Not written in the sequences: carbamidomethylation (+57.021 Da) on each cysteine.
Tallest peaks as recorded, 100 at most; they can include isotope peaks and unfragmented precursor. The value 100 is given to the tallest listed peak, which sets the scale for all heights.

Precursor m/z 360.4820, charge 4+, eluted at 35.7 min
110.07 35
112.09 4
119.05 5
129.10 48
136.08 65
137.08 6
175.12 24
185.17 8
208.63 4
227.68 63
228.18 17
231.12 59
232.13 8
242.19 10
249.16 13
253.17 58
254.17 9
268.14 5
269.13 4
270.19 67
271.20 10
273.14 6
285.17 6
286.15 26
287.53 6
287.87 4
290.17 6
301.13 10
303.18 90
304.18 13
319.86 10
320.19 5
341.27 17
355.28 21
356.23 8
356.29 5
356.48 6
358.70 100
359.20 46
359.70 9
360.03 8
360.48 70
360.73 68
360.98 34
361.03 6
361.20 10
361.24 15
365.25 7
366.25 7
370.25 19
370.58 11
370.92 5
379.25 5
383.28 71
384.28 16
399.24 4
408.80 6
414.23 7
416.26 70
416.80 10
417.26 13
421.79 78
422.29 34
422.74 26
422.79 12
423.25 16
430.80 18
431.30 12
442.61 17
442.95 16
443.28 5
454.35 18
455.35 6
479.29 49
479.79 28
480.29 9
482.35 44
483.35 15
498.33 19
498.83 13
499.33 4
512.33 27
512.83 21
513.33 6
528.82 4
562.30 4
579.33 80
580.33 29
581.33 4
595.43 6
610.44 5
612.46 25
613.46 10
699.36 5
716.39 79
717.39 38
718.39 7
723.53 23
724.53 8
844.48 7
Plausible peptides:
#1 LRLVLKHYLQR | 99%
Formula: C67H115N21O14
Mass error: +3.9 ppm
Source protein: RUS family member 1 (RUSF1, Q96GQ5)
Location: 292-302
Taxon: Homo sapiens
Precursor neutral mass: 1437.899 Da
Residues the ladder does not order: none
Explained peaks:
358.70	y(5)²⁺
303.18	y(2)
579.33	y(4)
716.39	y(5)
421.79	b(7)-H2O²⁺
383.28	b(3)
360.48	p⁴⁺
416.26	y(3)
360.73	p⁴⁺ isotope
270.19	b(2)
136.08	Y immonium
253.17	b(2)-NH3
479.29	y(7)²⁺
359.20	y(5)²⁺ isotope
482.35	b(4)
717.39	y(5) isotope
110.07	H immonium
422.29	b(7)-H2O²⁺ isotope
360.98	p⁴⁺ 2nd isotope
580.33	y(4) isotope
479.79	y(7)²⁺ isotope
512.33	b(8)²⁺
422.74	y(6)²⁺
286.15	y(2)-NH3
175.12	y(1)
723.53	b(6)
355.28	a(3)
512.83	b(8)²⁺ isotope
430.80	b(7)²⁺
454.35	a(4)
442.61	y(10)³⁺
384.28	b(3) isotope
442.95	y(10)³⁺ isotope
423.25	y(6)²⁺ isotope
361.24	p⁴⁺ 3rd isotope
483.35	b(4) isotope
304.18	y(2) isotope
431.30	b(7)²⁺ isotope
422.79	b(7)-H2O²⁺ 2nd isotope
301.13	int. HY
242.19	int. LK
271.20	b(2) isotope
319.86	y(7)³⁺
359.70	y(5)²⁺ 2nd isotope
254.17	b(2)-NH3 isotope
480.29	y(7)²⁺ 2nd isotope
724.53	b(6) isotope
356.23	p-NH3⁴⁺
844.48	y(6)
414.23	y(6)-NH3²⁺
718.39	y(5) 2nd isotope
455.35	a(4) isotope
273.14	int. HY-CO
285.17	y(2)-H2O
290.17	y(4)²⁺
513.33	b(8)²⁺ 2nd isotope
137.08	Y immonium isotope
287.53	b(7)³⁺
595.43	b(5)
356.48	p-NH3⁴⁺ isotope
443.28	y(10)³⁺ 2nd isotope
356.29	a(3) isotope
320.19	y(7)³⁺ isotope
699.36	y(5)-NH3
379.25	int. LKH
581.33	y(4) 2nd isotope
112.09	R-NH3 immonium
528.82	y(8)²⁺
562.30	y(4)-NH3
287.87	b(7)³⁺ isotope
208.63	y(3)²⁺
399.24	y(3)-NH3

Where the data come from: Organism(s): Homo sapiens. Enzymatic digestion was performed using trypsin. The method of fragmentation was HCD.